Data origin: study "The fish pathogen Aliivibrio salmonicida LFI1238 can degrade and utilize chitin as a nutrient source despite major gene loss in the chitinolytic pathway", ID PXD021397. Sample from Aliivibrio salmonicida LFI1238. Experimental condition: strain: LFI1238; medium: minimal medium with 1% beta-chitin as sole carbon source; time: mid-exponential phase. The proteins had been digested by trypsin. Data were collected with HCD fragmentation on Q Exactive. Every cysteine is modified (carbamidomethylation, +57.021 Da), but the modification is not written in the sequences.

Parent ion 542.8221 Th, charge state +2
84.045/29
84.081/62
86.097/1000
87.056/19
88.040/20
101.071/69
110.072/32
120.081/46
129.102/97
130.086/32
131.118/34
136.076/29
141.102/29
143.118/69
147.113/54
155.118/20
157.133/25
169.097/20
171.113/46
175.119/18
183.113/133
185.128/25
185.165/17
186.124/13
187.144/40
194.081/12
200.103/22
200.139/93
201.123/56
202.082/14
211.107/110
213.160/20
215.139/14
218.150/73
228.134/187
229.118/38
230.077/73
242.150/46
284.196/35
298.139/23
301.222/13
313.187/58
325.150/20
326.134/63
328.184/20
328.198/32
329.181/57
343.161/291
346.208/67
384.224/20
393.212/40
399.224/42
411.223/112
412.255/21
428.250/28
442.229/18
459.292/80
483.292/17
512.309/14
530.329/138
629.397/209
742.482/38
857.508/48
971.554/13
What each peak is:
y1 +K	147.11
y2 +A	218.15
y3 +Q	346.21
y4 +L	459.29
y5 +A	530.33
y6 +V	629.40
y7 +I	742.48
y8 +D	857.51
y9 +N	971.55
b2 +LN	228.13
b3 +D	343.16
y1-H2O	129.10
y1-NH3	130.09
y2-NH3	201.12
y3-H2O	328.20
y3-NH3	329.18
b2-NH3	211.11
b3-H2O	325.15
b3-NH3	326.13
a2	200.14
internal VA-CO	143.12
internal AL-CO	157.13
internal VA	171.11
internal AL	185.13
internal IV-CO	185.17
internal QA	200.10
internal ND-CO	202.08
internal IV	213.16
internal DI	229.12
internal ND	230.08
internal LQ	242.15
internal IVA	284.20
internal ALQ	313.19
internal DIV	328.18
internal ALQA	384.22
internal DIVA	399.22
internal VALQ	412.26
internal NDIV	442.23
imm(Q-NH3)	84.05
imm(K-NH3)	84.08
imm(L/I)	86.10
imm(N)	87.06
imm(D)	88.04
imm(Q)	101.07
Top hit: LNDIVALQAK (prob. 99%)
Calculated monoisotopic mass: 1083.6288 Da; Precursor error: +0.8 ppm; Share of listed intensity explained: 84%; Bonds covered: 9 of 9; Protein match: Elongation factor Ts (tsf, B6EK56); Protein positions: 105-114; Species: Aliivibrio salmonicida; Neutral mass: 1083.630 Da; Stretches of unproven order: none